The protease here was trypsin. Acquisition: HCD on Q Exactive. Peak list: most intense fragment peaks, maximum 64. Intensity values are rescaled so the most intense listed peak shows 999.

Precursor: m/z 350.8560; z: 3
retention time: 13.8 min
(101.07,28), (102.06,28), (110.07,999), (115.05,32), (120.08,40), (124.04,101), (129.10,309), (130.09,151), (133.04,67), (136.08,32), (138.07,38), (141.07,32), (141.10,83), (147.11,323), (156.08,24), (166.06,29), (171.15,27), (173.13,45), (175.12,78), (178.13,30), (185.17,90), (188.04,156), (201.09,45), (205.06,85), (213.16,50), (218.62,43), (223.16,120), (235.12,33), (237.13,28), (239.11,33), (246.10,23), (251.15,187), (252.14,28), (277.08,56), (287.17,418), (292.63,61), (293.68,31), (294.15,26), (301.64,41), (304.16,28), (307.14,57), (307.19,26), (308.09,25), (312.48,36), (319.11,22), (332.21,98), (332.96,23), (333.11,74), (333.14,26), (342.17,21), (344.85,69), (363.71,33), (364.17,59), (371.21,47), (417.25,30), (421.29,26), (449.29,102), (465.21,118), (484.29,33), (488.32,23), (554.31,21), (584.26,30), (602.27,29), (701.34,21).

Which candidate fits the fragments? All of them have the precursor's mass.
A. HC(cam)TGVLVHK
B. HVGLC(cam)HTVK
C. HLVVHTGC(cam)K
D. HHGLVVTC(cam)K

C
Ion types: b and y; matched: 1 for A, 3 for B, 10 for C and 3 for D.

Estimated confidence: 99%
Matched peaks: 110.07 immonium H; 147.11 y1; 129.10 y1-H2O; 251.15 b2; 130.09 y1-NH3; 223.16 a2; 465.21 y4; 449.29 b4; 332.21 b3-H2O; 185.17 internal-LV-CO; 344.85 p-H2O+++; 133.04 immonium C(cam); 292.63 y5-H2O++; 364.17 y3; 307.14 y2; 213.16 internal-LV; 301.64 y5++; 363.71 b7-H2O++; 239.11 internal-HT; 293.68 b5++; 584.26 y5-H2O; 602.27 y5; 237.13 internal-VH; 421.29 a4; 319.11 internal-TGC(cam); 701.34 y6; 342.17 y6-H2O++